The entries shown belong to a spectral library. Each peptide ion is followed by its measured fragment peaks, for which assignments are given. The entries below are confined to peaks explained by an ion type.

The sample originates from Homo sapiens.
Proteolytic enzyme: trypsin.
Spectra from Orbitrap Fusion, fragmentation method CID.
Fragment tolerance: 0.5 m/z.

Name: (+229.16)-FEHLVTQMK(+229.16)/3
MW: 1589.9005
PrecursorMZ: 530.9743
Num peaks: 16
322.15 18 b(3)++
368.70 13 y(4)++
376.32 89 y(1)+
378.83 82 b(4)++
428.33 64 b(5)++
507.30 55 y(2)+
508.39 18 y(2)+ isotope
524.89 100 prec-H2O+++
542.96 22 b(7)++
608.12 84 y(8)++
635.33 35 y(3)+
643.33 31 b(3)+
736.49 51 y(4)+
737.52 16 y(4)+ isotope
756.38 15 b(4)+
855.50 14 b(5)+
Chance of being right: 99%

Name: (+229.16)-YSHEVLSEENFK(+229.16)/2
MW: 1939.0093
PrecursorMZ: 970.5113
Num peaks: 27
376.46 19 y(1)+
452.20 15 a(2)+
480.38 26 b(2)+
523.36 15 y(2)+
589.18 21 a(3)+
617.23 36 b(3)+
637.38 43 y(3)+
638.46 15 y(3)+ isotope
746.40 67 b(4)+
747.28 19 b(4)+ isotope
766.50 27 y(4)+
845.38 43 b(5)+
895.46 17 y(5)+
958.54 80 b(6)+
961.71 54 prec-H2O++
982.41 100 y(6)+
983.42 16 y(6)+ isotope
1095.65 65 y(7)+
1096.69 26 y(7)+ isotope
1156.46 23 b(8)-H2O+
1194.62 48 y(8)+
1195.65 16 y(8)+ isotope
1303.56 44 b(9)+
1323.76 24 y(9)+
1460.69 33 y(10)+
1547.67 31 y(11)+
1564.85 34 b(11)+
Chance of being right: 99%

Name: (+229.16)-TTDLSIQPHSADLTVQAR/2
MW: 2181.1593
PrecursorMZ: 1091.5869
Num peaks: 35
432.26 6 b(2)+
547.30 54 b(3)+
574.37 6 y(5)+
660.40 14 b(4)+
687.45 55 y(6)+
690.87 4 b(11)++
729.37 9 b(5)-H2O+
747.35 23 b(5)+
784.47 3 y(7)-H2O+
802.53 7 y(7)+
842.50 13 b(6)-H2O+
860.52 23 b(6)+
873.48 10 y(8)+
960.51 31 y(9)+
988.57 79 b(7)+
989.62 9 b(7)+ isotope
1082.81 15 prec-H2O++
1097.45 4 y(10)+
1177.54 6 y(11)-NH3+
1194.61 100 y(11)+
1195.62 9 y(11)+ isotope
1222.67 10 b(9)+
1304.70 9 y(12)-H2O+
1305.61 16 y(12)-NH3+
1306.48 4 y(12)-NH3+ isotope
1322.74 21 y(12)+
1435.82 13 y(13)+
1436.78 4 y(13)+ isotope
1495.77 30 b(12)+
1504.72 3 y(14)-H2O+
1505.73 4 y(14)-NH3+
1522.91 17 y(14)+
1635.93 37 y(15)+
1637.06 6 y(15)+ isotope
1809.04 3 b(15)+
Chance of being right: 99%